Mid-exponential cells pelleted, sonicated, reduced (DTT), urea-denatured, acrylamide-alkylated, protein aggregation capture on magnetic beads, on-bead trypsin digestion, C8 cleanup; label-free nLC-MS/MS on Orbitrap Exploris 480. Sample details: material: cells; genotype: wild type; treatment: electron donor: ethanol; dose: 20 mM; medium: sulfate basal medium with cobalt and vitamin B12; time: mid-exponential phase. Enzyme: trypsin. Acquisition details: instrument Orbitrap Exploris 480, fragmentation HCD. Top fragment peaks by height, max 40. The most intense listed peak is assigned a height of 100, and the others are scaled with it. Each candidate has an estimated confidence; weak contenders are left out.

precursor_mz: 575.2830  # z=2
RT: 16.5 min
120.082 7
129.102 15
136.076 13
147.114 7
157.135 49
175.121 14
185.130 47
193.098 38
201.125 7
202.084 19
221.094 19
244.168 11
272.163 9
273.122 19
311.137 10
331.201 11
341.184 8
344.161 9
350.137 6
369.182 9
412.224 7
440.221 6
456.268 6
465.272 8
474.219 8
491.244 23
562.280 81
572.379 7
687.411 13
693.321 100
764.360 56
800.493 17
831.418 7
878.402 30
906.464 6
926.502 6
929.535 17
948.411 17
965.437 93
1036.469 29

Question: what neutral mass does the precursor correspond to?
It comes to 1148.551 Da, via (m/z − 1.00728) × 2.

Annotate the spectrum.
175.121 y1 +R, 491.244 y4 +NAM, 562.280 y5 +A, 693.321 y6 +M, 764.360 y7 +A, 878.402 y8 +N, 965.437 y9 +S, 1036.469 y10 +A, 185.130 b2 +LA, 272.163 b3 +S, 474.219 y4-NH3, 948.411 y9-NH3, 369.182 b4-NH3, 440.221 b5-NH3, 157.135 a2, 244.168 a3, 202.084 int. SN, 273.122 int. ASN, 344.161 int. ASNA

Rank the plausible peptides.
  LASNAMANAMR	99%
Apparently also in the isolation window: GYELDKISPK, 2+, precursor 575.31. Ions: 147.114 y1, 221.094 b2, 331.201 y3, 350.137 b3, 572.379 y5, 687.411 y6, 800.493 y7, 906.464 b8, 929.535 y8